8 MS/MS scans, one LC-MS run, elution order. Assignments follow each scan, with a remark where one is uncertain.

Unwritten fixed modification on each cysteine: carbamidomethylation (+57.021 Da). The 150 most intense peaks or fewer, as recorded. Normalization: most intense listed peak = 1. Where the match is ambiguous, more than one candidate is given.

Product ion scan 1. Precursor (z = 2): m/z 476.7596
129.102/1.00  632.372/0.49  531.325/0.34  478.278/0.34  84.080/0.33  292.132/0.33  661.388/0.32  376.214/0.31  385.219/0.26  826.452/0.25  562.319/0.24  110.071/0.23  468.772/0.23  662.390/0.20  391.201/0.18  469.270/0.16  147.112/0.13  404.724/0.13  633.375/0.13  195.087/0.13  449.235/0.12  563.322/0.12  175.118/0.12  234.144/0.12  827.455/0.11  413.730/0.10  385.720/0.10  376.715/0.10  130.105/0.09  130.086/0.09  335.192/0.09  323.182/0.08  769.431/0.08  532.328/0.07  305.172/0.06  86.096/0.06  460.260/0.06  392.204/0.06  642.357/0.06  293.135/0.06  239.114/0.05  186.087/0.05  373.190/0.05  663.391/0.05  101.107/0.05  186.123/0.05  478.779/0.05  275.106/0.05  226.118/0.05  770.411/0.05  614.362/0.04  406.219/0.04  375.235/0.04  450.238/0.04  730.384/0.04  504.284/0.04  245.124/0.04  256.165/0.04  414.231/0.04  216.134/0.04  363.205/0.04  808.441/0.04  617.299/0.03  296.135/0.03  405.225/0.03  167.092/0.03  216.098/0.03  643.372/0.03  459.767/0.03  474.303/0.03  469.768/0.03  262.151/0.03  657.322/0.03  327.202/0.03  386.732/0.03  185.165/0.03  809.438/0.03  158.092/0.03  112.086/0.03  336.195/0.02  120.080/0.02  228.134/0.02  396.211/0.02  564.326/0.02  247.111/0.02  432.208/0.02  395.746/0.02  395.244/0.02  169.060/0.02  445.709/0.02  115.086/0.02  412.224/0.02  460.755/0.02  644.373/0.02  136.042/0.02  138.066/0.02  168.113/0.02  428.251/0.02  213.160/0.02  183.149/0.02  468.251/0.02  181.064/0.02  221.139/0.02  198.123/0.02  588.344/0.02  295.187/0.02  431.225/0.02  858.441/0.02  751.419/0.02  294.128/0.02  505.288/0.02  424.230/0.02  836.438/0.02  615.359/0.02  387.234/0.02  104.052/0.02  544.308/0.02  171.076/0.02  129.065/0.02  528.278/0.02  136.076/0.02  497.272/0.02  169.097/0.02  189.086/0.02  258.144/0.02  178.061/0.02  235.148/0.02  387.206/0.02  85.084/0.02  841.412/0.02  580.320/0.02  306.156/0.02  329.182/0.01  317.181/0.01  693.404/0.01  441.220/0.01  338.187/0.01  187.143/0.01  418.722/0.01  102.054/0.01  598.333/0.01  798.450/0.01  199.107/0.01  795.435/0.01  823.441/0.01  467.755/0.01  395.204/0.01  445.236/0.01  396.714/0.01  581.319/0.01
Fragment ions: 147.112 [y1 +K]; 234.144 [y2 +S]; 335.192 [y3 +T]; 449.235 [y4 +N]; 562.319 [y5 +I]; 661.388 [y6 +V]; 395.244 [y7++ +K]; 292.132 [b2 +M[Dioxidation]K]; 391.201 [b3 +V]; 504.284 [b4 +I]; 129.102 [y1-H2O]; 130.086 [y1-NH3]; 216.134 [y2-H2O]; 317.181 [y3-H2O]; 431.225 [y4-H2O]; 432.208 [y4-NH3]; 544.308 [y5-H2O]; 643.372 [y6-H2O]; 386.732 [y7-NH3++]; 275.106 [b2-NH3]; 373.190 [b3-H2O]; 136.042 [a1]; 363.205 [a3]; 467.755 [parent-H2O++]; 468.251 [parent-NH3++]; 327.202 [int. VIN]; 329.182 [int. INT]; 428.251 [int. VINT]; 84.080 [immonium K-NH3]; 86.096 [immonium L/I]; 101.107 [immonium K]; 104.052 [immonium M]; 85.084 [immonium K-NH3 13C]; 130.105 [y1-H2O 13C]; 235.148 [y2 13C]; 293.135 [b2 13C]; 336.195 [y3 13C]; 387.234 [y7-NH3++ 13C]; 392.204 [b3 13C]; 395.746 [y7++ 13C]; 450.238 [y4 13C]; 505.288 [b4 13C]; 563.322 [y5 13C]; 564.326 [y5 13C2]; 644.373 [y6-H2O 13C]; 662.390 [y6 13C]; 663.391 [y6 13C2]
Likeliest peptide: M[Dioxidation]KVINTSK
ID confidence: 90%
Alternative assignments: -
Error: -1.3 ppm

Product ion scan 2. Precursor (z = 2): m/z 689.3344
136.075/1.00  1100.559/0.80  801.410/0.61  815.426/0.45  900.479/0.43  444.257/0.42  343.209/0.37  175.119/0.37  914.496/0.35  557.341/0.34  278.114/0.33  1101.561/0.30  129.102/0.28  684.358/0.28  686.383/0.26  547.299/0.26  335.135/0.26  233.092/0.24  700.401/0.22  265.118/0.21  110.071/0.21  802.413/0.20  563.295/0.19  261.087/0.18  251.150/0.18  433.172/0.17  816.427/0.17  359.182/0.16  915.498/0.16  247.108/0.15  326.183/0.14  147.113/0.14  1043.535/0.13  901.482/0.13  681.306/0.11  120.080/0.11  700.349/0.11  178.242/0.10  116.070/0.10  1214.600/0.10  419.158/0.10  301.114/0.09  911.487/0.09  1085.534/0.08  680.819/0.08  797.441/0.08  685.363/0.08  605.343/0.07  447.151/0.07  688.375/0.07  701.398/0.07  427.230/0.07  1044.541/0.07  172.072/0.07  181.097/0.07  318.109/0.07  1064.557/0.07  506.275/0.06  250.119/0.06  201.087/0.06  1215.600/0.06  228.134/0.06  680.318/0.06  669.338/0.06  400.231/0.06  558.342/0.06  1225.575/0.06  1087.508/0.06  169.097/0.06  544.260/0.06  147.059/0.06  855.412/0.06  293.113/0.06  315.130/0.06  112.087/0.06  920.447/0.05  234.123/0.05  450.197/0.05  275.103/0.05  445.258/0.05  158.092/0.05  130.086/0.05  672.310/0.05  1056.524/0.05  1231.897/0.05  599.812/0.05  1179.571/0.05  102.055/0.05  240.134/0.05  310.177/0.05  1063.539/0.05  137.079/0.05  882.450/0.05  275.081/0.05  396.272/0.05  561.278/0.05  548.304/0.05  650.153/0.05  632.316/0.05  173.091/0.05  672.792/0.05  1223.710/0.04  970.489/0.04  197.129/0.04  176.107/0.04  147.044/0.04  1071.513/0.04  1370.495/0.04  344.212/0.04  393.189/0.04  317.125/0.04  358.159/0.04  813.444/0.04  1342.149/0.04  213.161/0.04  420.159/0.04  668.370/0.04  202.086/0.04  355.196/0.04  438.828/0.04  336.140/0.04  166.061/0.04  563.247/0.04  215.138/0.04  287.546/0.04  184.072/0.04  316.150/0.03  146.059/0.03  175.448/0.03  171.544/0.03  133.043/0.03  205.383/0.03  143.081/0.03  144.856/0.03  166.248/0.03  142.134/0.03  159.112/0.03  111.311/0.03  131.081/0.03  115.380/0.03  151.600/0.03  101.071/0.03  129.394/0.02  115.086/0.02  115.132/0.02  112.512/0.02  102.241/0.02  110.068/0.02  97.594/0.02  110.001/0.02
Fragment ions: nothing assigned
Likeliest peptide: no confident match

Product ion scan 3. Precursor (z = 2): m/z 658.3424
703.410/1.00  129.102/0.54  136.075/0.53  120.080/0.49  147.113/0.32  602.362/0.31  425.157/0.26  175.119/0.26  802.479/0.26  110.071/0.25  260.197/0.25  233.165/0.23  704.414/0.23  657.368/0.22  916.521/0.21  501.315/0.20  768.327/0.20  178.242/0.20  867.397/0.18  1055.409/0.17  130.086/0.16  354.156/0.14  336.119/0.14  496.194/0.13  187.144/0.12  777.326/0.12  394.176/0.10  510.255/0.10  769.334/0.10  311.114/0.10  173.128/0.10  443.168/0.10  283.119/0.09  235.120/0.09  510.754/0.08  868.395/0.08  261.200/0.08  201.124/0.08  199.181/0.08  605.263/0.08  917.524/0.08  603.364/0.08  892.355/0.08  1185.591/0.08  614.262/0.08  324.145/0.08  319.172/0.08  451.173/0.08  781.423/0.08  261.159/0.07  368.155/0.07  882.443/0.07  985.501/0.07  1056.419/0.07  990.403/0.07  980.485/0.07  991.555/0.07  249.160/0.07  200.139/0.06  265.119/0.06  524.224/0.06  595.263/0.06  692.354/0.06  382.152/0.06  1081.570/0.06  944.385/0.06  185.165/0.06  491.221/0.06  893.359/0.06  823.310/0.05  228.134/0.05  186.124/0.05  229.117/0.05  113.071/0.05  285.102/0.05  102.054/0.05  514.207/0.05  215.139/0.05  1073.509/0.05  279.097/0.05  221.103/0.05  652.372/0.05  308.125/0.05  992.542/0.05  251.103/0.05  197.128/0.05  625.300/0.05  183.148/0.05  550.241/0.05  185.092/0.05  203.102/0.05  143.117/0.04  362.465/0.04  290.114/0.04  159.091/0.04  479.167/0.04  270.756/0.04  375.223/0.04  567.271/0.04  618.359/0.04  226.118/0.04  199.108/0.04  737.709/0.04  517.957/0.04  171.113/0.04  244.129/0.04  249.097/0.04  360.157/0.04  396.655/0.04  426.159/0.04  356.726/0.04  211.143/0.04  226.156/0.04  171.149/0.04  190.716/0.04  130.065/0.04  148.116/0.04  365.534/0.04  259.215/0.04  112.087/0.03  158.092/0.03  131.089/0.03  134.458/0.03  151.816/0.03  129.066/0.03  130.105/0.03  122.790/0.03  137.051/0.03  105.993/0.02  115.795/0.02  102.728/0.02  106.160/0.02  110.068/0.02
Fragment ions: 175.119 [y1 +R]; 319.172 [y3 +GS]; 491.221 [y5 +GD]; 605.263 [y6 +N]; 768.327 [y7 +Y]; 867.397 [y8 +V]; 980.485 [y9 +I]; 186.124 [b2 +KG]; 158.092 [y1-NH3]; 112.087 [immonium R-NH3]; 120.080 [immonium F]; 136.075 [immonium Y]; 769.334 [y7 13C]; 868.395 [y8 13C]
Likeliest peptide: KGFIVYNGDGSR selected as M+3
ID confidence: 95%
Alternative assignments: -

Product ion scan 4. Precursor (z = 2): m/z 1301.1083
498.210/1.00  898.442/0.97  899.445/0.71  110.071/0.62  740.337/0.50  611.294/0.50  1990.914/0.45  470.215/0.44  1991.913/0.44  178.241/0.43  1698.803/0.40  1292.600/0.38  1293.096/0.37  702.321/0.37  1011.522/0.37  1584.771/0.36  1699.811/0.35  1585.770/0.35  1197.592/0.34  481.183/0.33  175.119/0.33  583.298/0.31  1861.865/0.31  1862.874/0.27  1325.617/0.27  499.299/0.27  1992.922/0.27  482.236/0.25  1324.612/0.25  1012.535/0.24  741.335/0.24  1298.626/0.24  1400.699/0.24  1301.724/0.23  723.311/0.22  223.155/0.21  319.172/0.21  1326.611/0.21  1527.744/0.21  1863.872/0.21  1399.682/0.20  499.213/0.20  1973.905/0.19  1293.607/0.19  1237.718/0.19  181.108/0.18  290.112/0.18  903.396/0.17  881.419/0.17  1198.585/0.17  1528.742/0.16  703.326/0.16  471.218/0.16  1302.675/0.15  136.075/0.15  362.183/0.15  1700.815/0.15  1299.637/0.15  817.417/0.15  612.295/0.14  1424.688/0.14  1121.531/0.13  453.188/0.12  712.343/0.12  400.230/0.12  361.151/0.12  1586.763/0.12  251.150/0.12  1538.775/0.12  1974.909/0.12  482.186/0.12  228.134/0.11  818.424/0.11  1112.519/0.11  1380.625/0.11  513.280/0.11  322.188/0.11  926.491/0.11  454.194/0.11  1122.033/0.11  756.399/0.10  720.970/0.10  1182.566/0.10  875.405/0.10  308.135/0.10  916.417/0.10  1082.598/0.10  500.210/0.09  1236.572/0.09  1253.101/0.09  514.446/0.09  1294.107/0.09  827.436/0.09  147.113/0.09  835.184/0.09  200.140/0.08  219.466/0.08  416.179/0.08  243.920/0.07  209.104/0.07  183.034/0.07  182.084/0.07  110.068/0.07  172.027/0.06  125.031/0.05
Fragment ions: 175.119 [y1 +R]; 319.172 [y3 +GS]; 482.236 [y4 +Y]; 702.321 [y6 +GY]; 898.442 [y8 +PV]; 1011.522 [y9 +L]; 1197.592 [y11 +GE]; 1298.626 [y12 +T]; 1399.682 [y13 +T]; 1527.744 [y15 +GA]; 1584.771 [y16 +G]; 1698.803 [y17 +N]; 1861.865 [y18 +Y]; 1990.914 [y19 +E]; 290.112 [b2 +W[Dioxidation]A]; 361.151 [b3 +A]; 498.210 [b4 +H]; 611.294 [b5 +I]; 740.337 [b6 +E]; 903.396 [b7 +Y]; 881.419 [y8-NH3]; 1112.519 [y21-NH3++]; 470.215 [a4]; 583.298 [a5]; 712.343 [a6]; 875.405 [a7]; 1292.600 [parent-NH3++]; 181.108 [int. AH-CO]; 209.104 [int. AH]; 223.155 [int. HI-CO]; 251.150 [int. HI]; 322.188 [int. AHI]; 110.071 [immonium H]; 136.075 [immonium Y]; 471.218 [a4 13C]; 499.213 [b4 13C]; 612.295 [b5 13C]; 703.326 [y6 13C]; 741.335 [b6 13C]; 899.445 [y8 13C]; 1293.096 [parent-NH3++ 13C]; 1293.607 [parent-NH3++ 13C2]; 1294.107 [parent-NH3++ 13C3]; 1299.637 [y12 13C]; 1528.742 [y15 13C]; 1585.770 [y16 13C]; 1586.763 [y16 13C2]; 1699.811 [y17 13C]; 1700.815 [y17 13C2]; 1862.874 [y18 13C]; 1863.872 [y18 13C2]; 1991.913 [y19 13C]; 1992.922 [y19 13C2]
Likeliest peptide: W[Dioxidation]AAHIEYNGGATTGELPVGYYGSR
ID confidence: 85%
Alternative assignments: another sequence or form (prob. 15%)
Error: +3.4 ppm

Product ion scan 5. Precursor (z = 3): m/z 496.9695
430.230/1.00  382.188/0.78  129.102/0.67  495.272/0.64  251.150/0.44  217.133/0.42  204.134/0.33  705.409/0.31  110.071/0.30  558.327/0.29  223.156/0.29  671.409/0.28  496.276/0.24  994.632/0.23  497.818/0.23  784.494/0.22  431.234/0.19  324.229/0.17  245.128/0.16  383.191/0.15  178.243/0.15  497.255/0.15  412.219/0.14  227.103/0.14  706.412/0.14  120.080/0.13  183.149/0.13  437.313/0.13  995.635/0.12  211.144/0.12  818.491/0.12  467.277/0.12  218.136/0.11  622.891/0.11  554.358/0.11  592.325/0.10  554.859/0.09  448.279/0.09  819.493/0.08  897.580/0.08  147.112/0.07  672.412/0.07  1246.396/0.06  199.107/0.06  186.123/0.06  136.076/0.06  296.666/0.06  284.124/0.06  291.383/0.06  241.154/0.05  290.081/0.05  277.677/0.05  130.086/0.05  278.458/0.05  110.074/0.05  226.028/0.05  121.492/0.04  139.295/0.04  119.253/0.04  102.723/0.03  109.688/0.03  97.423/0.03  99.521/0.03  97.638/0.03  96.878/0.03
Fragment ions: 147.112 [y1 +K]; 204.134 [y2 +G]; 430.230 [y4 +PE]; 558.327 [y5 +K]; 671.409 [y6 +L]; 784.494 [y7 +L]; 897.580 [y8 +L]; 994.632 [y9 +P]; 554.358 [y10++ +L]; 622.891 [y11++ +H]; 245.128 [b2 +[Delta:H(2)C(2)]-FA]; 382.188 [b3 +H]; 495.272 [b4 +L]; 592.325 [b5 +P]; 296.666 [b5++]; 705.409 [b6 +L]; 818.491 [b7 +L]; 129.102 [y1-H2O]; 130.086 [y1-NH3]; 186.123 [y2-H2O]; 412.219 [y4-H2O]; 217.133 [a2]; 467.277 [a4]; 183.149 [int. LP-CO]; 199.107 [int. PE-CO]; 211.144 [int. LP]; 223.156 [int. HL-CO]; 227.103 [int. PE]; 251.150 [int. HL]; 284.124 [int. PEG]; 324.229 [int. LPL]; 437.313 [int. LPLL]; 110.071 [immonium H]; 120.080 [immonium F]; 218.136 [a2 13C]; 383.191 [b3 13C]; 431.234 [y4 13C]; 496.276 [b4 13C]; 554.859 [y10++ 13C]; 672.412 [y6 13C]; 706.412 [b6 13C]; 819.493 [b7 13C]; 995.635 [y9 13C]
Likeliest peptide: [Delta:H(2)C(2)]-FAHLPLLLKPEGK
ID confidence: 85%
Alternative assignments: another sequence or form (prob. 15%)
Error: +0.2 ppm
Protein: Glutamate--tRNA ligase (gltX, A0A2A6EF76)
Organism: Prevotella intermedia

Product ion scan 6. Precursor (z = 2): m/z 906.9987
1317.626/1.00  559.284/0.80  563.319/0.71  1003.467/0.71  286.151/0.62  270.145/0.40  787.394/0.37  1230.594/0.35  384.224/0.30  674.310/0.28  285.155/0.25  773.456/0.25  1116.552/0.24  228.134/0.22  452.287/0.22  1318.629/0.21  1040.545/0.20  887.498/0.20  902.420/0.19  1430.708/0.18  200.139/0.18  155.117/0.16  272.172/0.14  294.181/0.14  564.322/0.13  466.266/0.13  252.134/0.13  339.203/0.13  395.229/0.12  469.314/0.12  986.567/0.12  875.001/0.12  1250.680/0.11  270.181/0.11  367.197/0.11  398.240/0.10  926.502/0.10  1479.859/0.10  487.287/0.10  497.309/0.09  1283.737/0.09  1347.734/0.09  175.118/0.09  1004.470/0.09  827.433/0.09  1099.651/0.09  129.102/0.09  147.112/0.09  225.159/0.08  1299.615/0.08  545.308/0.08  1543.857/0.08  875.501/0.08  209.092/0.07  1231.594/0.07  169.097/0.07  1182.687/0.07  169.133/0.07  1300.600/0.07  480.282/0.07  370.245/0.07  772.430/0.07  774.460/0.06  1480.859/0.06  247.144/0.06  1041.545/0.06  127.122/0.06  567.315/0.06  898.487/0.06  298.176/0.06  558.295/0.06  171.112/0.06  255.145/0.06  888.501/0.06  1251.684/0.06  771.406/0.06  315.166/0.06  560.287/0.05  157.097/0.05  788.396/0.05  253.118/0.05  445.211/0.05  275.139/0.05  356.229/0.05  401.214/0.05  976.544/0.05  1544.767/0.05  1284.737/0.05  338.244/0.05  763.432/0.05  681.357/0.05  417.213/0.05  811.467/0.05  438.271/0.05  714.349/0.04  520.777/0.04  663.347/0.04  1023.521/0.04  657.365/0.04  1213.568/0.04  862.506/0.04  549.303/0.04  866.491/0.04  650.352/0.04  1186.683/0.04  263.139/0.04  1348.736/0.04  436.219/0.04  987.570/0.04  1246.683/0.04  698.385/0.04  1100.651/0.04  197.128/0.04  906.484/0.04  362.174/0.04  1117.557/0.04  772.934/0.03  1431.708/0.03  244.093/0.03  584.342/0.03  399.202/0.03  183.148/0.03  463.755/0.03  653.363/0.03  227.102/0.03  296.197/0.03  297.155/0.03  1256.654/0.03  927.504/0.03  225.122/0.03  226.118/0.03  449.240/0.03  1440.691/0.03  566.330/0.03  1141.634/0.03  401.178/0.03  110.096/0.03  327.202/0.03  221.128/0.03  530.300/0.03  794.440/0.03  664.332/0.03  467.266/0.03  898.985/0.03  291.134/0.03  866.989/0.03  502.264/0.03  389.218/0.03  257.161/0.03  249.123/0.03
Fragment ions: 147.112 [y1 +K]; 294.181 [y2 +F]; 395.229 [y3 +T]; 563.319 [y5 +PA]; 773.456 [y7 +PL]; 887.498 [y8 +N]; 986.567 [y9 +V]; 1099.651 [y10 +L]; 1246.683 [y11 +M[Oxidation]]; 1543.857 [y14 +PVT]; 772.430 [y14++]; 155.117 [b1 +[Delta:H(2)C(2)]-K]; 270.145 [b2 +D]; 367.197 [b3 +P]; 466.266 [b4 +V]; 567.315 [b5 +T]; 714.349 [b6 +M[Oxidation]]; 827.433 [b7 +L]; 926.502 [b8 +V]; 463.755 [b8++]; 1040.545 [b9 +N]; 520.777 [b9++]; 1250.680 [b11 +PL]; 1347.734 [b12 +P]; 129.102 [y1-H2O]; 545.308 [y5-H2O]; 1182.687 [y11-CH4SO]; 1283.737 [y12-CH4SO]; 1479.859 [y14-CH4SO]; 763.432 [y14-H2O++]; 252.134 [b2-H2O]; 253.118 [b2-NH3]; 449.240 [b4-NH3]; 549.303 [b5-H2O]; 650.352 [b6-CH4SO]; 862.506 [b8-CH4SO]; 976.544 [b9-CH4SO]; 1023.521 [b9-NH3]; 1186.683 [b11-CH4SO]; 127.122 [a1]; 339.203 [a3]; 438.271 [a4]; 875.001 [parent-CH4SO++]; 898.487 [parent-NH3++]; 298.176 [int. PVT]; 327.202 [int. LVN]; 362.174 [int. TM[Oxidation]L]; 417.213 [int. PATF]; 445.211 [int. PVTM[Oxidation]]; 480.282 [int. PLPAT]; 558.295 [int. PVTM[Oxidation]L]; 657.365 [int. PVTM[Oxidation]LV]; 467.266 [b4 13C]; 564.322 [y5 13C]; 772.934 [y14++ 13C]; 774.460 [y7 13C]; 875.501 [parent-CH4SO++ 13C]; 888.501 [y8 13C]; 898.985 [parent-NH3++ 13C]; 927.504 [b8 13C]; 987.570 [y9 13C]; 1041.545 [b9 13C]; 1100.651 [y10 13C]; 1251.684 [b11 13C]; 1284.737 [y12-CH4SO 13C]; 1348.736 [b12 13C]; 1480.859 [y14-CH4SO 13C]
Likeliest peptide: [Delta:H(2)C(2)]-KDPVTM[Oxidation]LVNPLPATFK
ID confidence: 85%
Alternative assignments: another sequence or form (prob. 15%)
Error: -1.5 ppm

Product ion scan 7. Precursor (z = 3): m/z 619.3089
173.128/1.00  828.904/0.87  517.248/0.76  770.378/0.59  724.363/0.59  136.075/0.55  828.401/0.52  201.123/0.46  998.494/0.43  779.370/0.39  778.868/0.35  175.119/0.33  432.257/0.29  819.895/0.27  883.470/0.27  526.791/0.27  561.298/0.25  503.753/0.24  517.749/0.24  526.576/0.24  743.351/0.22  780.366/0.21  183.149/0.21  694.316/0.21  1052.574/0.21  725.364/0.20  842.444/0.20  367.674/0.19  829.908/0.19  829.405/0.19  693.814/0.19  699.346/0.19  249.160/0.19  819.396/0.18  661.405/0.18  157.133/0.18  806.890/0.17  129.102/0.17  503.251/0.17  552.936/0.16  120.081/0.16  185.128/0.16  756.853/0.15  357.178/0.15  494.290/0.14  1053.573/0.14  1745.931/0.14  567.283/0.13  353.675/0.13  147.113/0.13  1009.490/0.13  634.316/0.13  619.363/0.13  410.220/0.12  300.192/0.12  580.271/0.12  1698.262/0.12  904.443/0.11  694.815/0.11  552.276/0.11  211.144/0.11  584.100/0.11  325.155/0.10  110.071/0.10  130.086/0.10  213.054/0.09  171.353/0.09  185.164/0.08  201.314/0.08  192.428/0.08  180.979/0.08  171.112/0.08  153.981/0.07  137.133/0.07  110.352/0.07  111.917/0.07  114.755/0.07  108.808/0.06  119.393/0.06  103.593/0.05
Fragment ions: 175.119 [y1 +R]; 432.257 [y4 +GTV]; 561.298 [y5 +E]; 724.363 [y6 +Y]; 1009.490 [y9 +GEV]; 693.814 [y12++ +PE[Cation:Ca]I]; 743.351 [y13++ +V]; 778.868 [y14++ +A]; 828.401 [y15++ +V]; 201.123 [b2 +SI]; 300.192 [b3 +V]; 904.443 [b9]; 353.675 [y6-H2O++]; 819.396 [y15-H2O++]; 819.895 [y15-NH3++]; 173.128 [a2]; 136.075 [immonium Y]; 694.316 [y12++ 13C]; 694.815 [y12++ 13C2]; 725.364 [y6 13C]; 779.370 [y14++ 13C]; 828.904 [y15++ 13C]; 829.405 [y15++ 13C2]; 829.908 [y15++ 13C3]
Likeliest peptide: SIVAVPEIGEVYEGTVR with a calcium ion in place of two protons (+37.947 Da) (unlocalised)
ID confidence: 90%
Alternative assignments: -
Protein: Polyribonucleotide nucleotidyltransferase (pnp, A0A2G9IGZ6)
Organism: Prevotella intermedia

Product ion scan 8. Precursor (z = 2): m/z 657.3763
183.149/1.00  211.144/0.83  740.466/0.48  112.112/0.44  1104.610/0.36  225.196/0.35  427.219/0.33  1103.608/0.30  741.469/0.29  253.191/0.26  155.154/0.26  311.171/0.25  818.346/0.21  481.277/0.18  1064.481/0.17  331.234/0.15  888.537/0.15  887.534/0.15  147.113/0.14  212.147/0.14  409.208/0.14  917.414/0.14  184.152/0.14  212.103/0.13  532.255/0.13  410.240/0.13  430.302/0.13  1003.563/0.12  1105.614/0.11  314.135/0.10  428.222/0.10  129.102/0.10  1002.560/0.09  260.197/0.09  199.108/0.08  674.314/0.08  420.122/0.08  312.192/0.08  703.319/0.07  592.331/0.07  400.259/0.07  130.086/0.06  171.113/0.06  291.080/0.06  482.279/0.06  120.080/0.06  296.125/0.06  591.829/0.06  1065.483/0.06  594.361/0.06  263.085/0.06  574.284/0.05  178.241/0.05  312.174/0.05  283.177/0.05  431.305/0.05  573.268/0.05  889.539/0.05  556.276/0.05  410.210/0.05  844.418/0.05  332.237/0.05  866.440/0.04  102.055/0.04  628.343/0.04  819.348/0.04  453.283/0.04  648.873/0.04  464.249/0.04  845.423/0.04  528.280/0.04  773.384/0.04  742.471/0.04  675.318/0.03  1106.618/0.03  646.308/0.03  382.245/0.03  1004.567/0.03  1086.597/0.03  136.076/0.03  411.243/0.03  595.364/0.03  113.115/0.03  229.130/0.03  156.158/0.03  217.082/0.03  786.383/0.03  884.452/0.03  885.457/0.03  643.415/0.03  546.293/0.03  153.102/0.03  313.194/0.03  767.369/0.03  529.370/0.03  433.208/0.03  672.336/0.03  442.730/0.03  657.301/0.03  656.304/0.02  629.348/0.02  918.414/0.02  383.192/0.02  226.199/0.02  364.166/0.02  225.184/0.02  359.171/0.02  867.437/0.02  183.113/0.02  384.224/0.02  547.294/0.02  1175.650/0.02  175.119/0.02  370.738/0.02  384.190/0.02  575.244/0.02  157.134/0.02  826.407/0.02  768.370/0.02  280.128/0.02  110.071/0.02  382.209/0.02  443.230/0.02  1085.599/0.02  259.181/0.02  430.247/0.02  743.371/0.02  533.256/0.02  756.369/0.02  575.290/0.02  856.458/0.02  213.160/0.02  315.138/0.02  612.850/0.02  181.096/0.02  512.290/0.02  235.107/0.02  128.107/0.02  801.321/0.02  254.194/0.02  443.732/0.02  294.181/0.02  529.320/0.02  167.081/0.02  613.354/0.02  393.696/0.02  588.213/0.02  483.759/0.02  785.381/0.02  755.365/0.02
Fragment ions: 147.113 [y1 +K]; 260.197 [y2 +I]; 331.234 [y3 +A]; 430.302 [y4 +V]; 529.370 [y5 +V]; 643.415 [y6 +N]; 740.466 [y7 +P]; 370.738 [y7++]; 887.534 [y8 +F]; 1002.560 [y9 +D]; 1103.608 [y10 +T]; 211.144 [b2 +[Delta:H(2)C(2)]-IA]; 312.192 [b3 +T]; 427.219 [b4 +D]; 574.284 [b5 +F]; 785.381 [b7 +PN]; 884.452 [b8 +V]; 129.102 [y1-H2O]; 130.086 [y1-NH3]; 1085.599 [y10-H2O]; 294.181 [b3-H2O]; 409.208 [b4-H2O]; 556.276 [b5-H2O]; 767.369 [b7-H2O]; 866.440 [b8-H2O]; 112.112 [a1]; 183.149 [a2]; 546.293 [a5]; 856.458 [a8]; 171.113 [int. VA]; 212.103 [int. PN]; 217.082 [int. TD]; 311.171 [int. PNV]; 359.171 [int. FPN]; 384.224 [int. NVVA]; 410.240 [int. PNVV]; 481.277 [int. PNVVA]; 594.361 [int. PNVVAI]; 120.080 [immonium F]; 113.115 [a1 13C]; 184.152 [a2 13C]; 212.147 [b2 13C]; 312.174 [int. PNV 13C]; 313.194 [b3 13C]; 332.237 [y3 13C]; 410.210 [b4-H2O 13C]; 411.243 [int. PNVV 13C]; 428.222 [b4 13C]; 431.305 [y4 13C]; 482.279 [int. PNVVA 13C]; 575.290 [b5 13C]; 595.364 [int. PNVVAI 13C]; 741.469 [y7 13C]; 742.471 [y7 13C2]; 768.370 [b7-H2O 13C]; 867.437 [b8-H2O 13C]; 885.457 [b8 13C]; 888.537 [y8 13C]; 889.539 [y8 13C2]; 1104.610 [y10 13C]; 1105.614 [y10 13C2]; 1106.618 [y10 13C3]
Likeliest peptide: [Delta:H(2)C(2)]-IATDFPNVVAIK
ID confidence: 70%
Alternative assignments: another sequence or form (prob. 30%)

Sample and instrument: The sample material stems from Prevotella intermedia ATCC 25611 = DSM 20706. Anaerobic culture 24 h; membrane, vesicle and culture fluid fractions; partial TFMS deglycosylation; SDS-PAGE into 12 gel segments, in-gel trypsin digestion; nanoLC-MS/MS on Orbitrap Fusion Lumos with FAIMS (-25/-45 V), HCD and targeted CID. Experimental condition: strain: ATCC 25611; medium: brain-heart infusion and tryptic soy broth with hemin, vitamin K and cysteine; time: 24 h growth. The peptides result from digestion with trypsin. Spectra were acquired on Orbitrap Fusion Lumos.